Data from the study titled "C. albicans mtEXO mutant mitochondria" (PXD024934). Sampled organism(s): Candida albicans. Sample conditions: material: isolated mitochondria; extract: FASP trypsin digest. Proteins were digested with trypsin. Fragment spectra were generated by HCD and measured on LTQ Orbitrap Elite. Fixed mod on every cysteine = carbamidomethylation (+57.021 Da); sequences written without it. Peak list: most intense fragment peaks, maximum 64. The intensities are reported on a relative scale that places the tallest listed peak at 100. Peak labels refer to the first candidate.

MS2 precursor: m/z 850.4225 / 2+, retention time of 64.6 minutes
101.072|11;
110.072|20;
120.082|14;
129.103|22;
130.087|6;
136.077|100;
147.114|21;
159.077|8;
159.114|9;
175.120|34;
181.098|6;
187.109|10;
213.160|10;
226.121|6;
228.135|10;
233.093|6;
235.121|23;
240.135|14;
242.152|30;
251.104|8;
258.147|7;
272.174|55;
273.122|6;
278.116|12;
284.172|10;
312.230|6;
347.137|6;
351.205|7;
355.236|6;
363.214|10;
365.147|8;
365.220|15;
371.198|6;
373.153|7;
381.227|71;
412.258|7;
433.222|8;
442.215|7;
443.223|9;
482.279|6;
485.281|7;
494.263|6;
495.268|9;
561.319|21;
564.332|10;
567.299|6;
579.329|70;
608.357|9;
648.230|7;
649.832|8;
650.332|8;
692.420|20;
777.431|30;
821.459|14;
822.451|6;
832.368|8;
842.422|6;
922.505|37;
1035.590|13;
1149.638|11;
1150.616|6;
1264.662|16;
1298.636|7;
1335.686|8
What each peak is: 147.11 (y1 +K), 284.17 (y2 +H), 381.23 (y3 +P), 482.28 (y4 +T), 579.33 (y5 +P), 692.42 (y6 +I), 821.46 (y7 +E), 922.51 (y8 +T), 1035.59 (y9 +L), 1149.64 (y10 +N), 1264.66 (y11 +D), 278.12 (b3 +GGY), 365.15 (b4 +S), 129.10 (y1-H2O), 130.09 (y1-NH3), 363.21 (y3-H2O), 561.32 (y5-H2O), 347.14 (b4-H2O), 648.23 (b7-NH3), 159.08 (internal SA), 228.14 (internal NL), 233.09 (internal YS-H2O), 235.12 (internal PH), 251.10 (internal YS), 433.22 (internal PTPH), 110.07 (immonium H), 136.08 (immonium Y)
Proposed peptide: GGYSADNLTEIPTPHK
Estimated probability: 99%
Close rivals: n/a
Precursor error: +5.4 ppm
Species: Candida albicans